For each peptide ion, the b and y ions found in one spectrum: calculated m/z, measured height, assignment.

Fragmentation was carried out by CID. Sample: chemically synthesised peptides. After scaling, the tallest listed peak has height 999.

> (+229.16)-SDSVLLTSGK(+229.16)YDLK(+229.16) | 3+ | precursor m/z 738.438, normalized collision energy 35
[862.977,999] [b12^2] [489.360,440] [y2] [723.932,260] [b10^2] [891.542,250] [y12^2] [432.229,210] [b2] [798.492,150] [y10^2] [618.330,130] [b4] [685.408,110] [y8^2] [634.884,100] [y7^2] [767.450,100] [y4]
[376.276,90] [y1] [591.368,90] [y6^2] [844.498,90] [b6] [949.056,70] [y13^2] [519.261,60] [b3] [731.414,60] [b5] [805.464,60] [b11^2] [919.519,60] [b13^2] [848.026,50] [y11^2] [604.387,40] [y3]
[317.202,30] [b1] [562.858,30] [y5^2] [945.545,30] [b7] [1089.599,20] [b9] [1181.729,20] [y6] [1268.761,20] [y7] [741.950,10] [y9^2] [1032.578,10] [b8] [1369.809,10] [y8] [1482.893,10] [y9]

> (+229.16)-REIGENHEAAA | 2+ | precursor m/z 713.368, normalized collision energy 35
[668.844,999] [b10^2] [633.325,679] [b9^2] [597.807,649] [b8^2] [533.286,370] [b7^2] [685.419,120] [b4] [814.462,100] [b5] [612.274,90] [y6] [515.314,60] [b2] [911.422,60] [y9] [386.271,50] [b1]
[498.231,50] [y5] [628.398,50] [b3] [928.505,50] [b6] [306.640,40] [y6^2] [798.338,40] [y8] [249.619,30] [y5^2] [464.756,30] [b6^2] [1040.464,30] [y10] [1065.564,30] [b7] [371.162,20] [y7^2]
[520.736,20] [y10^2] [456.215,10] [y9^2]

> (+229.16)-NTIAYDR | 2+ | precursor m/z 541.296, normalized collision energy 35
[907.472,999] [b6] [175.119,350] [y1] [629.382,350] [b4] [558.345,200] [b3] [792.445,190] [b5] [524.246,160] [y4] [445.261,140] [b2] [738.378,130] [y6] [344.213,120] [b1] [637.330,90] [y5]
[453.209,30] [y3] [290.146,20] [y2]

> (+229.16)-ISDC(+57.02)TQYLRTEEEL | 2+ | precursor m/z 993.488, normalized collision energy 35
[927.941,999] [b13^2] [545.313,859] [b3] [1441.663,769] [y11] [863.419,749] [b12^2] [798.898,350] [b11^2] [1643.722,340] [y13] [934.450,260] [b6] [1097.513,250] [b7] [1210.598,210] [b8] [683.853,200] [b9^2]
[776.378,170] [y6] [1052.526,150] [y8] [343.254,120] [b1] [889.463,110] [y7] [1281.632,90] [y10] [430.286,80] [b2] [705.344,80] [b4] [806.392,80] [b5] [1180.584,70] [y9] [1556.690,70] [y12]
[734.377,60] [b10^2] [778.849,40] [y12^2] [822.365,20] [y13^2] [1366.699,20] [b9] [1596.789,10] [b11]

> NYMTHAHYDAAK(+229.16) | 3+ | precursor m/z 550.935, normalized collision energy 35
[687.345,999] [y10^2] [518.350,381] [y3] [621.825,371] [y9^2] [602.746,258] [b10^2] [376.276,216] [y1] [510.202,216] [b4] [509.714,196] [b8^2] [567.227,196] [b9^2] [447.313,185] [y2] [633.377,165] [y4]
[502.772,124] [y7^2] [467.253,103] [y6^2] [638.264,93] [b11^2] [409.154,82] [b3] [428.182,82] [b7^2] [571.301,82] [y8^2] [278.114,72] [b2] [647.261,72] [b5] [855.357,72] [b7] [796.440,62] [y5]
[398.724,41] [y5^2] [718.298,41] [b6] [768.877,31] [y11^2] [933.499,31] [y6] [188.642,21] [y1^2] [359.652,21] [b6^2] [1004.536,10] [y7]

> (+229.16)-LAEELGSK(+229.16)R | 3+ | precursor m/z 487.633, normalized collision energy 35
[395.261,999] [y5^2] [672.377,350] [b4] [459.782,190] [y6^2] [543.334,170] [b3] [643.890,120] [b8^2] [559.822,70] [y8^2] [343.254,40] [b1] [414.291,40] [b2] [175.119,30] [y1] [338.719,20] [y4^2]
[524.303,20] [y7^2] [785.461,20] [b5] [266.692,10] [y2^2]

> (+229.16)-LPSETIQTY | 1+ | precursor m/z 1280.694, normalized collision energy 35
[998.572,999] [b7] [1099.620,699] [b8] [870.513,649] [b6] [757.429,599] [b5] [938.447,519] [y8] [656.382,450] [b4] [527.339,60] [b3] [440.307,10] [b2]

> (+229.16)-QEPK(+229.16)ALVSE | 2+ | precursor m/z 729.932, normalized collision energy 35
[612.889,999] [b7^2] [563.355,807] [b6^2] [972.593,616] [y7] [656.405,596] [b8^2] [487.271,565] [b2] [506.813,252] [b5^2] [358.229,242] [b1] [471.295,222] [b4^2] [1101.635,172] [y8] [1012.619,30] [b5]
[1125.703,30] [b6] [486.800,20] [y7^2] [584.324,20] [b3] [875.540,20] [y6] [941.582,20] [b4] [1224.772,20] [b7] [235.092,10] [y2] [551.321,10] [y8^2]

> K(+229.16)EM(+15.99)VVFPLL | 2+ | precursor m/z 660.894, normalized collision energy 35
[979.548,999] [b6] [595.346,519] [b8^2] [342.239,500] [y3] [832.480,380] [b5] [489.307,360] [y4] [490.278,250] [b6^2] [538.804,150] [b7^2] [733.412,60] [b4] [416.744,40] [b5^2] [588.376,40] [y5]
[634.343,30] [b3] [245.186,20] [y2] [487.308,20] [b2] [834.479,20] [y7] [367.209,10] [b4^2]

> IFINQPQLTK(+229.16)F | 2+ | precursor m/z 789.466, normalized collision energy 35
[962.587,999] [y6] [706.927,649] [b10^2] [545.827,360] [y7^2] [616.345,250] [b5] [624.392,230] [y3] [659.390,180] [y9^2] [1090.646,140] [y7] [523.344,130] [y2] [602.848,90] [y8^2] [1204.689,80] [y8]
[732.924,70] [y10^2] [737.476,60] [y4] [954.541,60] [b8] [261.160,50] [b2] [481.797,50] [y6^2] [488.287,40] [b4] [374.244,30] [b3] [713.398,30] [b6] [841.457,30] [b7] [865.534,30] [y5]
[1055.588,30] [b9]

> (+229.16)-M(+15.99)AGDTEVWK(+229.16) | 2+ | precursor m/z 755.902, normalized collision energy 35
[891.514,999] [y5] [620.291,450] [b4] [562.355,340] [y2] [661.423,280] [y3] [1134.599,260] [y8] [376.276,250] [y1] [1135.529,210] [b8] [949.450,150] [b7] [850.381,140] [b6] [790.466,130] [y4]
[1063.562,130] [y7] [377.206,120] [b1] [1006.541,70] [y6] [721.339,50] [b5] [448.243,40] [b2] [505.264,40] [b3] [503.774,30] [y6^2] [532.285,10] [y7^2]

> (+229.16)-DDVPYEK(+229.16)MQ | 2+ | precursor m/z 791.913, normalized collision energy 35
[460.224,999] [b2] [718.878,719] [b8^2] [1024.533,719] [y6] [1123.602,460] [y7] [559.292,370] [b3] [653.358,350] [b7^2] [764.417,170] [y4] [345.197,160] [b1] [635.375,160] [y3] [948.451,140] [b6]
[1238.629,130] [y8] [927.481,50] [y5] [819.409,40] [b5] [656.345,30] [b4] [512.770,10] [y6^2]

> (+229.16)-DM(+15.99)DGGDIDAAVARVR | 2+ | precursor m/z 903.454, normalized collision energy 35
[742.468,999] [y7] [731.359,777] [y14^2] [1064.440,611] [b8] [1199.649,611] [y12] [543.307,555] [y10^2] [970.579,555] [y9] [607.260,500] [b3] [836.329,444] [b6] [600.394,278] [y5] [345.197,166] [b1]
[816.398,55] [b14^2] [857.495,55] [y8]

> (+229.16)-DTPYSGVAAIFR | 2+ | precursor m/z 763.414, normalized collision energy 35
[1080.584,999] [y10] [345.197,589] [b1] [1181.631,480] [y11] [446.245,410] [b2] [850.414,350] [b6] [1091.557,320] [b9] [733.436,230] [y7] [949.483,190] [b7] [1020.520,190] [b8] [706.361,180] [b4]
[1204.641,180] [b10] [820.468,170] [y8] [1351.710,140] [b11] [577.346,100] [y5] [676.414,100] [y6] [793.393,100] [b5] [983.531,90] [y9] [506.309,60] [y4] [322.187,40] [y2] [435.271,40] [y3]
[543.298,30] [b3] [540.795,20] [y10^2] [591.319,20] [y11^2]